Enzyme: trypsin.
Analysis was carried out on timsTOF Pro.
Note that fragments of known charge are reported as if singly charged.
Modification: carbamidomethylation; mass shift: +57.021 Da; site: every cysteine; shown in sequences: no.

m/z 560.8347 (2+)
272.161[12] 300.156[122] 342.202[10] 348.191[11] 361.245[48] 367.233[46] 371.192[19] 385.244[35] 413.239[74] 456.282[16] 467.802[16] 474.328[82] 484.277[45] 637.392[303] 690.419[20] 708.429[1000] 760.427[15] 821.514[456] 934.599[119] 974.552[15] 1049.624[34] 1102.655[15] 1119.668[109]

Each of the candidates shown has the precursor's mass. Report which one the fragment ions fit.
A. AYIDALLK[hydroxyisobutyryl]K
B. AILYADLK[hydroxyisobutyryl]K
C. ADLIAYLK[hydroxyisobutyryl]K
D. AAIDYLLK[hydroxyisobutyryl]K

ADLIAYLK[hydroxyisobutyryl]K, candidate C.

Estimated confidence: 90%
Ions assigned: y5 = 708.429, y6 = 821.514, y4 = 637.392, b3 = 300.156, y7 = 934.599, y3 = 474.328, b4 = 413.239, y2 = 361.245, b5 = 484.277, a4 = 385.244, y8 = 1049.624, y7^2+ = 467.802, a5 = 456.282, b7 = 760.427, b8 = 974.552, a3 = 272.161, int. IAY = 348.191, int. DLI = 342.202